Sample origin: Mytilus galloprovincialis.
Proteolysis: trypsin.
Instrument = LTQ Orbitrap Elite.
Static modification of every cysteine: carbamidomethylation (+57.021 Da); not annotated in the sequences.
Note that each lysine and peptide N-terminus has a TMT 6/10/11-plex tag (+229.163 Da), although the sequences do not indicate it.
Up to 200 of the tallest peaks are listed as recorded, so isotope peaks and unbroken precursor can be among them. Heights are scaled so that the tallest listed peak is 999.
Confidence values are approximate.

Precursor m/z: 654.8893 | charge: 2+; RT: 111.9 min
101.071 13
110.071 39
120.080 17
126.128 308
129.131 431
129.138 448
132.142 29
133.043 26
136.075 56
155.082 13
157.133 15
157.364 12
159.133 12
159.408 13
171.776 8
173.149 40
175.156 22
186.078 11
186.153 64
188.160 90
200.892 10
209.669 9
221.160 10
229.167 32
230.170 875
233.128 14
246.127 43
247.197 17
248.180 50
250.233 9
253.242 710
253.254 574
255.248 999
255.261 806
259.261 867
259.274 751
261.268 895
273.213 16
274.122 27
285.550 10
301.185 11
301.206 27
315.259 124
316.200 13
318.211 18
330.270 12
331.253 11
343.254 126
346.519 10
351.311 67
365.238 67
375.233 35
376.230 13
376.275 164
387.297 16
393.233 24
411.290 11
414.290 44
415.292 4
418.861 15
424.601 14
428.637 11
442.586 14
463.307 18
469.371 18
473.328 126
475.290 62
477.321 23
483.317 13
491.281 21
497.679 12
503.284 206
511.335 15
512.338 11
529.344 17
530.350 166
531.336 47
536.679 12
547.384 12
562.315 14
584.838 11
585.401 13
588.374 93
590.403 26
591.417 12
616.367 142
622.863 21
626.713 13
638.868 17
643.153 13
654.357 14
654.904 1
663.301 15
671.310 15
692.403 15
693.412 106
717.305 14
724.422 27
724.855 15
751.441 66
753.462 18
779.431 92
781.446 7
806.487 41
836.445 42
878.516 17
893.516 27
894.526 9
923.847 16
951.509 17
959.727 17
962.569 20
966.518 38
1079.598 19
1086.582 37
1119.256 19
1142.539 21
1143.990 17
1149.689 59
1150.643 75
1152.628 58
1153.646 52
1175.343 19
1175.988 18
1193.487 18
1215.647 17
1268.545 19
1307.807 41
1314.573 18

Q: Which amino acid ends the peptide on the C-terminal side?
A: Lysine (K).

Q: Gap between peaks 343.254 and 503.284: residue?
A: Gap of 160.030 observed, consistent with residue mass 160.031 for cysteine (C) with carbamidomethylation.

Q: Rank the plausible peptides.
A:
- LCLYGPK [very strong]

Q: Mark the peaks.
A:
126.128 → reporter
129.131 → reporter
129.138 → reporter
133.043 → Imm-C(cam)
136.075 → Imm-Y
230.170 → intact tag
315.259 → a1
343.254 → b1
376.275 → y1
473.328 → y2
475.290 → a2
503.284 → b2
512.338 → y3-H2O
530.350 → y3
588.374 → a3
616.367 → b3
693.412 → y4
751.441 → a4
779.431 → b4
836.445 → b5
966.518 → y6

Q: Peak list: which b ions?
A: b1, b2, b3, b4 and b5.

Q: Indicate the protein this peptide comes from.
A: [acyl-carrier-protein] S-malonyltransferase (MGAL_10B032692, A0A8B6FQY5), residues 182 to 188.